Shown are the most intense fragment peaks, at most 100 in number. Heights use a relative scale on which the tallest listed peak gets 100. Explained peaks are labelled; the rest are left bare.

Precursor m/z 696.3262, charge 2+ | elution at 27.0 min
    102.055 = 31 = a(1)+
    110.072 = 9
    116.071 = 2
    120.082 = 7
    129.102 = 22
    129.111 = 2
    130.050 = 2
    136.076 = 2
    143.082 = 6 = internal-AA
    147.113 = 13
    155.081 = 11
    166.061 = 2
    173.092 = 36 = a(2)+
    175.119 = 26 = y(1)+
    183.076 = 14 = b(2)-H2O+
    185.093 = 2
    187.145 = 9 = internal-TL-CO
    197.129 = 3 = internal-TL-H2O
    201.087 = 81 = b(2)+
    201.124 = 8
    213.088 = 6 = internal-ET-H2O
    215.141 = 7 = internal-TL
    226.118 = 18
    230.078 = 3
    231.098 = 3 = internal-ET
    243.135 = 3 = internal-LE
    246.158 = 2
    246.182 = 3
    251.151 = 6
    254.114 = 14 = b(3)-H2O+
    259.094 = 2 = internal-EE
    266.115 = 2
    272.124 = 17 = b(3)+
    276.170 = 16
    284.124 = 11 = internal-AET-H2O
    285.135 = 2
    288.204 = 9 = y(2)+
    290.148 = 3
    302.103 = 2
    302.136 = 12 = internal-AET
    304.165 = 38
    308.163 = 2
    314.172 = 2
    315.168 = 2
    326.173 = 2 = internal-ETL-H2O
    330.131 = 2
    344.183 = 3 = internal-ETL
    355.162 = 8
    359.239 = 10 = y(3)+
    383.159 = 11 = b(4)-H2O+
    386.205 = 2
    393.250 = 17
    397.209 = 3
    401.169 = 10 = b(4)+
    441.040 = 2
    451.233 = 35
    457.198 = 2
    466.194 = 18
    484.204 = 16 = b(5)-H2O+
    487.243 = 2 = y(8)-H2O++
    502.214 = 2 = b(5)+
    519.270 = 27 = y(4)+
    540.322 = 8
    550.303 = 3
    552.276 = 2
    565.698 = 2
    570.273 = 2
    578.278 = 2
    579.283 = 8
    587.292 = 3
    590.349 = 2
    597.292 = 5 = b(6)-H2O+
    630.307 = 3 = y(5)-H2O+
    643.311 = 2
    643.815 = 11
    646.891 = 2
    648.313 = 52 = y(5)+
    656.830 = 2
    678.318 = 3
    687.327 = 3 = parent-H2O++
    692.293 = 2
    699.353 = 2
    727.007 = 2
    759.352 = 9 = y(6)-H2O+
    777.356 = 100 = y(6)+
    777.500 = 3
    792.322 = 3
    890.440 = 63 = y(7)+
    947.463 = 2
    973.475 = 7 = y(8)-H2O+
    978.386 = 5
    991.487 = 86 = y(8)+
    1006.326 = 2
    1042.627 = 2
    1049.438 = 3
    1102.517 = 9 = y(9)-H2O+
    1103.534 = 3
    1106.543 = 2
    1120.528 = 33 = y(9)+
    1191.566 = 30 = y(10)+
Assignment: EAAETLEEC(cam)ALR
Reliability: 0.99
Lower-ranked matches: none close
Modified residues: carbamidomethylation on C9; Mass error: -1.4 ppm; Intensity explained: 69%; Bond coverage: 10 of 11; Protein match: Kinesin light chain 4 (KLC4, Q9NSK0); Location: 481-492; Species: Homo sapiens

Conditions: Source organism: Homo sapiens. Conditions of this sample: run type: fraction series; strain: Hep3B; material: cells; health: hepatocellular carcinoma; method: Q Exactive, data-dependent LC-MS/MS; fraction: fraction 15. Fragmentation by HCD.